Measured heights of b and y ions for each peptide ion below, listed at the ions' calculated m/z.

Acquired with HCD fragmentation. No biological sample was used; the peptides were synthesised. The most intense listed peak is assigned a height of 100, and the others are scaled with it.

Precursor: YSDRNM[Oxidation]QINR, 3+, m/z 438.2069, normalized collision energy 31
175.119	11	y(1)
251.103	5	b(2)
289.162	14	y(2)
392.158	2	b(6)++
396.195	1	y(6)++
402.246	17	y(3)
456.187	1	b(7)++
474.246	11	y(7)++
522.231	1	b(4)
530.305	10	y(4)
531.759	25	y(8)++
575.275	100	y(9)++
636.274	4	b(5)
677.340	1	y(5)
783.309	2	b(6)
791.383	2	y(6)

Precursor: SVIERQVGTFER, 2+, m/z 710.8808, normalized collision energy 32
175.119	100	y(1)
187.108	39	b(2)
300.192	11	b(3)
304.162	6	y(2)
429.234	6	b(4)
451.230	8	y(3)
496.767	75	y(8)++
552.278	9	y(4)
561.289	7	y(9)++
585.336	23	b(5)
609.299	55	y(5)
617.831	11	y(10)++
708.367	33	y(6)
713.394	11	b(6)
812.462	22	b(7)
836.426	50	y(7)
869.484	13	b(8)
970.532	20	b(9)
1117.600	13	b(10)
1246.643	60	b(11)

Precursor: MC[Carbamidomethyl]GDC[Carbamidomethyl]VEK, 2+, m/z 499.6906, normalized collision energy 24
147.113	6	y(1)
276.155	5	y(2)
292.078	34	b(2)
349.100	2	b(3)
434.170	36	y(7)++
464.127	2	b(4)
535.254	7	y(4)
650.281	5	y(5)
707.303	100	y(6)
852.268	2	b(7)
867.333	70	y(7)

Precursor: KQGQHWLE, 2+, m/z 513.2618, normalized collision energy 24
148.060	55	y(1)
257.161	2	b(2)
261.145	20	y(2)
383.193	44	b(6)++
439.735	100	b(7)++
442.241	2	b(4)
447.224	9	y(3)
449.214	3	y(7)++
579.300	29	b(5)
584.283	5	y(4)
765.379	25	b(6)
769.363	7	y(6)
897.421	7	y(7)

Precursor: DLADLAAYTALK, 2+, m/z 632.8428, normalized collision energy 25
147.113	6	y(1)
229.118	100	b(2)
260.197	5	y(2)
300.155	36	b(3)
331.234	6	y(3)
369.213	1	y(7)++
415.182	48	b(4)
425.755	3	y(8)++
432.282	11	y(4)
518.787	2	y(10)++
528.266	21	b(5)
575.329	1	y(11)++
595.345	22	y(5)
599.304	13	b(6)
666.382	53	y(6)
670.341	6	b(7)
737.419	89	y(7)
833.404	2	b(8)
850.503	31	y(8)
934.452	1	b(9)
965.530	54	y(9)
1005.489	1	b(10)
1036.567	70	y(10)
1118.573	1	b(11)

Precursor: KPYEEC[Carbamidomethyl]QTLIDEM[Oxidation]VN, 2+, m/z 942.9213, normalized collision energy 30
133.061	21	y(1)
226.155	9	b(2)
232.129	34	y(2)
379.165	26	y(3)
389.218	7	b(3)
508.207	2	y(4)
518.261	3	b(4)
518.724	9	b(8)++
575.266	13	b(9)++
623.234	4	y(5)
631.808	9	b(10)++
647.304	14	b(5)
689.321	32	b(11)++
736.318	6	y(6)
753.843	27	b(12)++
807.334	17	b(6)
827.360	13	b(13)++
935.393	22	b(7)
1036.440	33	b(8)
1149.525	75	b(9)
1262.609	100	b(10)
1377.635	28	b(11)
1506.678	17	b(12)

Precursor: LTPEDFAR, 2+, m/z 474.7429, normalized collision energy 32
175.119	9	y(1)
215.139	17	b(2)
246.156	2	y(2)
367.677	100	y(6)++
393.224	20	y(3)
418.201	3	y(7)++
508.251	33	y(4)
637.294	40	y(5)
734.347	80	y(6)
835.394	2	y(7)

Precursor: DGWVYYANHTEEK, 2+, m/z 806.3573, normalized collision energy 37
147.113	9	y(1)
173.056	5	b(2)
276.155	11	y(2)
359.135	100	b(3)
379.177	2	y(6)++
405.198	5	y(3)
414.696	1	y(7)++
458.203	20	b(4)
496.228	4	y(8)++
506.246	23	y(4)
577.759	3	y(9)++
621.267	14	b(5)
627.293	1	y(10)++
643.305	26	y(5)
720.333	3	y(11)++
733.305	4	b(12)++
757.348	14	y(6)
784.330	1	b(6)
828.385	22	y(7)
991.448	27	y(8)
1154.511	27	y(9)
1253.580	9	y(10)

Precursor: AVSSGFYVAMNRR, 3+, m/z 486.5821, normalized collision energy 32
171.113	10	b(2)
175.119	9	y(1)
258.145	2	b(3)
324.174	1	y(5)++
331.220	1	y(2)
373.708	1	y(6)++
455.240	3	y(7)++
528.774	3	y(8)++
557.285	9	y(9)++
576.303	1	y(4)
600.801	12	y(10)++
644.317	100	y(11)++
647.341	3	y(5)
693.851	3	y(12)++
746.409	1	y(6)
909.472	1	y(7)

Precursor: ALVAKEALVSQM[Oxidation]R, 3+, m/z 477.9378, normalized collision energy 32
175.119	10	y(1)
185.128	38	b(2)
225.610	1	y(3)++
269.126	7	y(4)++
284.197	12	b(3)
318.660	4	y(5)++
322.154	6	y(2)
355.234	4	b(4)
450.213	23	y(3)
483.329	2	b(5)
537.245	100	y(4)
539.290	17	y(9)++
574.808	13	y(10)++
612.372	25	b(6)
624.342	17	y(11)++
636.313	38	y(5)
683.409	36	b(7)
749.397	15	y(6)
796.493	31	b(8)
820.435	20	y(7)
949.477	21	y(8)

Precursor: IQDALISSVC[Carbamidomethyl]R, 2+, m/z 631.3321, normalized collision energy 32
175.119	37	y(1)
242.150	23	b(2)
335.150	3	y(2)
357.177	18	b(3)
428.214	16	b(4)
434.218	3	y(3)
521.250	10	y(4)
541.298	6	b(5)
574.790	1	y(10)++
608.282	49	y(5)
721.366	49	y(6)
741.414	3	b(7)
834.450	26	y(7)
905.487	29	y(8)
1020.514	100	y(9)
1148.573	6	y(10)

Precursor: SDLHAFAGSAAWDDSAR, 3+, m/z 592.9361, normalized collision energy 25
175.119	4	y(1)
246.156	1	y(2)
333.188	9	y(3)
371.680	1	b(7)++
375.164	31	y(6)++
400.190	1	b(8)++
410.683	14	y(7)++
443.706	7	b(9)++
446.201	3	y(8)++
448.215	25	y(4)
453.209	3	b(4)
479.225	19	b(10)++
514.743	8	b(11)++
524.246	7	b(5)
563.242	100	y(5)
607.783	4	b(12)++
671.315	7	b(6)
731.329	1	y(14)++
742.352	9	b(7)
749.321	98	y(6)
799.373	9	b(8)
820.358	34	y(7)
886.405	15	b(9)
891.396	5	y(8)
957.442	22	b(10)
978.428	1	y(9)
1028.480	39	b(11)